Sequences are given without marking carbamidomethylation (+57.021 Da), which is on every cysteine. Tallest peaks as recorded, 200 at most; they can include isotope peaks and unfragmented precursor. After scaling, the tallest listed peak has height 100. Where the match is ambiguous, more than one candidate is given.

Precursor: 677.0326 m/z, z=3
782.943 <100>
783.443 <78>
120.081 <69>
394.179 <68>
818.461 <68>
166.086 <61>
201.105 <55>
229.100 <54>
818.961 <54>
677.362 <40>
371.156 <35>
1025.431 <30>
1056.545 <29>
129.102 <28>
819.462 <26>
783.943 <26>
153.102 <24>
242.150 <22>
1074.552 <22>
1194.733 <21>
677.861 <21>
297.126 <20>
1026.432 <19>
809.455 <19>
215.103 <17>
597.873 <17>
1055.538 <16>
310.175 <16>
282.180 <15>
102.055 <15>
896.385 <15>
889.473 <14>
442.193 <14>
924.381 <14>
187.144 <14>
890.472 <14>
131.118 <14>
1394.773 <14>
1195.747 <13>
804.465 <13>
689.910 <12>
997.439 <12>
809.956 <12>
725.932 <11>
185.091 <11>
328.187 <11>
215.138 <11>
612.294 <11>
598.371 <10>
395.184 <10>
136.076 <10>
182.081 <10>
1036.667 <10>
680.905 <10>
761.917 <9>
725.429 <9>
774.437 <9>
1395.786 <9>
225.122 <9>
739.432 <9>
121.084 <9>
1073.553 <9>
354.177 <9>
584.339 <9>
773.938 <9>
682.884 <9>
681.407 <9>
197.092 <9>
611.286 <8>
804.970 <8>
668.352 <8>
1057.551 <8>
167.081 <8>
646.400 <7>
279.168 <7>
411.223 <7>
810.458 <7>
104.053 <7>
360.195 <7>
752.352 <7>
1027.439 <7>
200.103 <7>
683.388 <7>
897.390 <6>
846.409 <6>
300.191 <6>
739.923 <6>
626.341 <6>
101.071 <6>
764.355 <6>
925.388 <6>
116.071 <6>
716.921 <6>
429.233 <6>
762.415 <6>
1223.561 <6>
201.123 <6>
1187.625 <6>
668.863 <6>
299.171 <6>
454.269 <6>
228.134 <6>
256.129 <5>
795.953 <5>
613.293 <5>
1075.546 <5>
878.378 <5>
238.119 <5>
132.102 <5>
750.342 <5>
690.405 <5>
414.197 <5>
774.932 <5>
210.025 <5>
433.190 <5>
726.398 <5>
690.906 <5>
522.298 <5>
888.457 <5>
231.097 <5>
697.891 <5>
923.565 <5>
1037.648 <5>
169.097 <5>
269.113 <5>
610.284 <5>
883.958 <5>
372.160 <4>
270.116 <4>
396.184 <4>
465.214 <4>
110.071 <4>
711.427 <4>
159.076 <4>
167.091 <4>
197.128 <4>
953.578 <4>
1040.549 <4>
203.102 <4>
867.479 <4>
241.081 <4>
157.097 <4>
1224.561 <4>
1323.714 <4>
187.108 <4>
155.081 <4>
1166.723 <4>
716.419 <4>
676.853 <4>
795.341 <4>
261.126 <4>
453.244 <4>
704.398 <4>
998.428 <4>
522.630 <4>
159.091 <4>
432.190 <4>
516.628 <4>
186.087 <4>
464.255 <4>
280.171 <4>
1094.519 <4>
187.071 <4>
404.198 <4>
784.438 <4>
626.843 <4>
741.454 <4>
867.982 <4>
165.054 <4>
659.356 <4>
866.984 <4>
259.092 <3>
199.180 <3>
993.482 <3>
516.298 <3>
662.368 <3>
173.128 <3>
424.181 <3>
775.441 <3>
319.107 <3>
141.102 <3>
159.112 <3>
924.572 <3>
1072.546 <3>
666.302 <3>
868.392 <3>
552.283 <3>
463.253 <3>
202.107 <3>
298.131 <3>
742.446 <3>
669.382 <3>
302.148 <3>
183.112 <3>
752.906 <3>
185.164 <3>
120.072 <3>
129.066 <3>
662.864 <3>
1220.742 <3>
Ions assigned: 101.071 Imm-Q, 104.053 Imm-M, 120.081 Imm-F, 121.084 Imm-F iso1, 166.086 y1, 167.091 y1 iso1, 186.087 GGA internal, 225.122 b2-NH3, 238.119 SAP-H2O internal, 242.150 b2, 256.129 SAP internal, 297.126 y2, 298.131 y2 iso1, 299.171 b3, 371.156 PSAD internal, 372.160 PSAD internal iso1, 394.179 y3, 395.184 y3 iso1, 396.184 y3 iso2, 442.193 PSADA internal, 465.214 y4, 597.873 b12++, 598.371 b12++ iso1, 646.400 b13++, 680.905 b14-H2O++, 681.407 b14-H2O++ iso1, 689.910 b14++, 711.427 b7, 716.419 b15-H2O++, 716.921 b15-NH3++, 725.429 b15++, 725.932 b15++ iso1, 773.938 b16-H2O++, 774.437 b16-H2O++ iso1, 774.932 b16-H2O++ iso2, 782.943 b16++, 783.443 b16++ iso1, 783.943 b16++ iso2, 784.438 b16++ iso3, 809.455 b17-H2O++, 809.956 b17-H2O++ iso1, 810.458 b17-H2O++ iso2, 818.461 b17++, 818.961 b17++ iso1, 819.462 b17++ iso2, 866.984 b18++, 867.479 b18++ iso1, 867.982 b18++ iso2, 1036.667 b10, 1194.733 b12, 1195.747 b12 iso1
Sequence: LQGGAKRVIISAPSADAPMF, 99%
Theoretical neutral mass: 2028.0826 Da
Precursor error: -3.3 ppm
Intensity explained: 45%
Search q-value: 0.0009
Protein match: Glyceraldehyde-3-phosphate dehydrogenase (GAPDH, P04406)
Location: 112-131
Species: Homo sapiens
Observed mass: 2028.076 Da
Termini: one end was not made by the enzyme
Residues whose order the peaks leave open: L1-Q2, G4-R7, V8-I10, S11-A12

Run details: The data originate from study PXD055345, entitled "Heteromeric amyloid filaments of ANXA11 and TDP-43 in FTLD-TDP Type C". Species sampled: Homo sapiens. Conditions of this sample: material: prefrontal cortex, sarkosyl-insoluble filament extract; clinical group: FTLD-TDP type C; extract: sarkosyl-insoluble, chymotrypsin digest; fraction: 2. Digestion protease: chymotrypsin. Instrument: Q Exactive Plus; fragmentation: HCD.